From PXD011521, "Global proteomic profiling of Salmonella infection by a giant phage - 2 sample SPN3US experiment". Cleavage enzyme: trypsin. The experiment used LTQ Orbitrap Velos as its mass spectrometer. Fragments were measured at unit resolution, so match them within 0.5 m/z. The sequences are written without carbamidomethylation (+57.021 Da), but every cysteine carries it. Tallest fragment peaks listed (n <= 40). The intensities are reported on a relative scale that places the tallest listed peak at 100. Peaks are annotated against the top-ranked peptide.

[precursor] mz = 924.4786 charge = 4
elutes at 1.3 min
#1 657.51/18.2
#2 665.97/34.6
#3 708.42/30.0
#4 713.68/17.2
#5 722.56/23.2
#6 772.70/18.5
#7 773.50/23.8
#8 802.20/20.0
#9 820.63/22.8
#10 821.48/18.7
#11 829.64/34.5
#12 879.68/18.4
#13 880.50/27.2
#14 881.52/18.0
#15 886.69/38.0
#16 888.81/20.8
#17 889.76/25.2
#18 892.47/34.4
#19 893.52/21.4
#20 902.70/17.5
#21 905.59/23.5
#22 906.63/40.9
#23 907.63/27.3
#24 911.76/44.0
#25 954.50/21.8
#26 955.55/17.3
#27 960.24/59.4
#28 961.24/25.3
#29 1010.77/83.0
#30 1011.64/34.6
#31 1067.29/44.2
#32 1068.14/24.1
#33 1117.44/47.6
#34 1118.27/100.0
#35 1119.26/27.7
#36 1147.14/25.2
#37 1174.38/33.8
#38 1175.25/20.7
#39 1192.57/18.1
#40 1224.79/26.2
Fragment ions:
773.50  y7
886.69  b17^2
960.24  b18^2
1010.77  b19^2
1067.29  b20^2
1117.44  b21^2
1224.79  b23^2
First choice: AYVVGEGALIHELYKAGFTITDVNPDFVIVGETR selected as M+1
ID confidence: 40%
Close rivals: AYVVGEGALIHELYKAGFTITDVN[Deamidated]PDFVIVGETR (10%); another sequence or form (50%)
Deamidation and a 13C precursor both add about 1 Da.